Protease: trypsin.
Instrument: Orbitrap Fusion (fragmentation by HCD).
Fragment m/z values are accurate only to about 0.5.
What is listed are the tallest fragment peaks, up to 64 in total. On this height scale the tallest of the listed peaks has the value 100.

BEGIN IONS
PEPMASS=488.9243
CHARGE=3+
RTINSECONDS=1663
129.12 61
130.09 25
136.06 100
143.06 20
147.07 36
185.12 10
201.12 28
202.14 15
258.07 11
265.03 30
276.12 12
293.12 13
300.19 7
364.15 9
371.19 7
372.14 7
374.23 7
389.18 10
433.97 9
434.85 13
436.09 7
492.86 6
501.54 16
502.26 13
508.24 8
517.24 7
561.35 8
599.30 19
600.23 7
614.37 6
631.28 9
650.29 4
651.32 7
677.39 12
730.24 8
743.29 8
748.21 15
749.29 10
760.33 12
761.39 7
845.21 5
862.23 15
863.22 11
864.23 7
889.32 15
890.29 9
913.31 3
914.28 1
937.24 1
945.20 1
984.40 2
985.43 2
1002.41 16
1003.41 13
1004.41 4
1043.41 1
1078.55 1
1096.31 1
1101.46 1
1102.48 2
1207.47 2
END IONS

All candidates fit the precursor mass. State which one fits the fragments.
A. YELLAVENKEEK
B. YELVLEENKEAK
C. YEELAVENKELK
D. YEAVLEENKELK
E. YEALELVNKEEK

The answer is D. Ion types: b and y; matched: 5 for A, 3 for B, 8 for C, 12 for D and 6 for E.

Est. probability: 99%
Marked peaks: 129.12 is y1-H2O, 136.06 is Imm-Y, 147.07 is y1, 265.03 is a2, 293.12 is b2, 364.15 is b3, 371.19 is y3-H2O, 389.18 is y3, 434.85 is y11^3, 492.86 is y8-H2O^2, 501.54 is y8^2, 517.24 is y4, 614.37 is y5-NH3, 631.28 is y5, 743.29 is y6-NH3, 760.33 is y6, 761.39 is y6 M+1, 889.32 is y7, 890.29 is y7 M+1, 1002.41 is y8, 1101.46 is y9